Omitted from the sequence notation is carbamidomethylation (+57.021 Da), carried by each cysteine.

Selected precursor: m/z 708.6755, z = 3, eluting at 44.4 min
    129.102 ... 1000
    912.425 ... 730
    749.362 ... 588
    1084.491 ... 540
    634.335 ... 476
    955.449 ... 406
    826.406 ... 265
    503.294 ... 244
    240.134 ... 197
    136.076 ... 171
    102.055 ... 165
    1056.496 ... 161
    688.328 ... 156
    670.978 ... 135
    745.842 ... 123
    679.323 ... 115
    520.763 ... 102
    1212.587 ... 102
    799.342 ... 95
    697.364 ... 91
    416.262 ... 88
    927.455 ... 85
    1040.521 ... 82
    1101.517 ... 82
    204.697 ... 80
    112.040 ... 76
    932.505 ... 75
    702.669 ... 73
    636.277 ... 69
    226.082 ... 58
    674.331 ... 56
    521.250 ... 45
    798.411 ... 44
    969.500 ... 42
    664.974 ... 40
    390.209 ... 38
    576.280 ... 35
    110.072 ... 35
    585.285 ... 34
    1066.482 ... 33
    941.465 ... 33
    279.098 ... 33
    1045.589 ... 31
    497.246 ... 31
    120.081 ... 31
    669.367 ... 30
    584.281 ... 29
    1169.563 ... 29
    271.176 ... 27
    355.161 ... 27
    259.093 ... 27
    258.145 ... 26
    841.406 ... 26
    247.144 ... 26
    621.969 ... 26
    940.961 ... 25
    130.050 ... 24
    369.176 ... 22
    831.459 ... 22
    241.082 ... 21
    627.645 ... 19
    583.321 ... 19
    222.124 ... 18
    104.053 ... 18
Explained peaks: 416.26: y4, 503.29: y5 +S, 634.34: y6 +M, 749.36: y7 +D, 912.43: y8 +Y, 1040.52: y9 +K, 520.76: y9^2, 1169.56: y10 +E, 585.29: y10^2, 940.96: y16^2, 627.65: y16^3, 130.05: b1 +[+42.0106]-S, 497.25: b4 +NPR, 584.28: b5 +S, 697.36: b6 +L, 826.41: b7 +E, 955.45: b8 +E, 1084.49: b9 +E, 1212.59: b10 +K, 688.33: b11^2 +Y, 745.84: b12^2 +D, 271.18: y2-NH3, 576.28: y10-H2O^2, 226.08: b2-H2O, 1066.48: b9-H2O, 679.32: b11-H2O^2, 102.06: a1, 669.37: a6, 798.41: a7, 927.46: a8, 1056.50: a9, 702.67: parent-H2O^3, 240.13: int EK-H2O, 241.08: int EE-H2O, 258.15: int EK, 259.09: int EE, 279.10: int YD, 583.32: int PRSLE, 104.05: M immonium, 136.08: Y immonium, 941.47: y16^2 M+1
Best candidate: [+42.0106]-SNPRSLEEEKYDMSGARL 99%
PTMs: acetylation on the N-terminus; Elemental formula: C88H142N26O33S; Error: +4.4 ppm; Matched intensity: 73%; Bonds covered: 13 of 17; Protein: Caspase-14 (CASP14, P31944); Organism: Homo sapiens; Precursor neutral mass: 2123.005 Da

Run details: The sample analysed here came from Homo sapiens. The sample: strain: HEK293; material: cells; method: SILAC labelling; fraction: 01. Fragmentation used: HCD.